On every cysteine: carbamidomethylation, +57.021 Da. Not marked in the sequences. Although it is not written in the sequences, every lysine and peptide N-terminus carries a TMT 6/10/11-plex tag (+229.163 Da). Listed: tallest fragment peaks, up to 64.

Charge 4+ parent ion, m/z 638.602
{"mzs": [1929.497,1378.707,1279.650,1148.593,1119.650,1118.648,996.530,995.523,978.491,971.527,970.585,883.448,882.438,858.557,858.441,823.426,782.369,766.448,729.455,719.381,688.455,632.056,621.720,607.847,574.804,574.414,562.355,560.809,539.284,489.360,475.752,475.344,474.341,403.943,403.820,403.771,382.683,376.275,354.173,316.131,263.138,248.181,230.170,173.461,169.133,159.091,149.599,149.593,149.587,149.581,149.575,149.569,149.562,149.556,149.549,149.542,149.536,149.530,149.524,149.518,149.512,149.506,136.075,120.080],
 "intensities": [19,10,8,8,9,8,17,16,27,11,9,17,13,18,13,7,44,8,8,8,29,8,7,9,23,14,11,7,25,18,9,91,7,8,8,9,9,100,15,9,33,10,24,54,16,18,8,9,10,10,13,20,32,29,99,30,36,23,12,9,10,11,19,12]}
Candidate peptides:
* YMNSGPVVAMVWEGLNVVK, 0.99
Molecular formula: C111[13C]8H189N25[15N]2O30S2; Bonds covered: 9 of 18; Observed mass: 2550.379 Da
Explained peaks: 376.275 is y1 | 475.344 is y2 | 574.414 is y3 | 688.455 is y4 | 858.557 is y6 | 782.369 is b5 | 978.491 is b7 | 1148.593 is b9 | 1378.707 is b11 | 970.585 is y7-NH3 | 136.075 is Y immonium | 159.091 is W immonium | 230.170 is whole tag

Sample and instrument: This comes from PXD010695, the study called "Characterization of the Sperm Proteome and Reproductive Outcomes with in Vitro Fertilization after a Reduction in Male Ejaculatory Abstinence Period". The material is from Homo sapiens. Experimental condition: material: sperm from semen; clinical group: normal. Digestion enzyme: trypsin. Tandem mass spectra were obtained on Orbitrap Fusion by means of HCD fragmentation.